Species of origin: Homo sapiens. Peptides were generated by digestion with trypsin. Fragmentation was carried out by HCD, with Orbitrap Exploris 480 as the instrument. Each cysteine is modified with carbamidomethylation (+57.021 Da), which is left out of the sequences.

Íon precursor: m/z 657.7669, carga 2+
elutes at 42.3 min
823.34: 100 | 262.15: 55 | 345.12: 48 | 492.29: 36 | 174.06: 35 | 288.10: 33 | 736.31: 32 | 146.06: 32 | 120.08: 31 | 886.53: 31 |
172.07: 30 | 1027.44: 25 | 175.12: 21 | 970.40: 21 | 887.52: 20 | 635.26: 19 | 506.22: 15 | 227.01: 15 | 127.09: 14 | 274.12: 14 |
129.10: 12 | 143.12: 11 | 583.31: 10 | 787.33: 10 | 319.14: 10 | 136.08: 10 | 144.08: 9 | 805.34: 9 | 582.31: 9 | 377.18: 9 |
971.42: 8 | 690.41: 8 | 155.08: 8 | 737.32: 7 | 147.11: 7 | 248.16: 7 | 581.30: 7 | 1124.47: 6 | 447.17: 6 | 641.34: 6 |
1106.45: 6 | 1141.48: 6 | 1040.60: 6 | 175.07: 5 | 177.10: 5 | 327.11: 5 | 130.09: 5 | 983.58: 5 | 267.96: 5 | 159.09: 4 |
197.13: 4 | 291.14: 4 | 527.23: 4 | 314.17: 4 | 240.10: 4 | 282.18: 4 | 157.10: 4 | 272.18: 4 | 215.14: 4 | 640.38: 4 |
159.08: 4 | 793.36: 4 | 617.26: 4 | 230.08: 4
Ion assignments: 175.12: y1 | 262.15: y2 | 377.18: y3 | 506.22: y4 | 635.26: y5 | 736.31: y6 | 823.34: y7 | 970.40: y8 | 1027.44: y9 | 1141.48: y10 | 174.06: b1 | 288.10: b2 | 345.12: b3 | 617.26: y5-H2O | 805.34: y7-H2O | 1124.47: y10-NH3 | 327.11: b3-H2O | 146.06: a1 | 144.08: NG-CO internal | 172.07: NG internal | 319.14: NGF internal | 447.17: STEE internal | 120.08: imm. F
Top hit: (ac)-MNGFSTEEDSR (0.99)
Elemental formula: C52H79N15O23S
Calculated mass: 1313.5194 Da
Precursor error: -0.1 ppm
Explained intensity: 62%
Backbone bonds with an ion: 10 of 10
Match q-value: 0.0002
From protein: Histone deacetylase complex subunit SAP30L (SAP30L, Q9HAJ7)
Residues the ladder does not order: none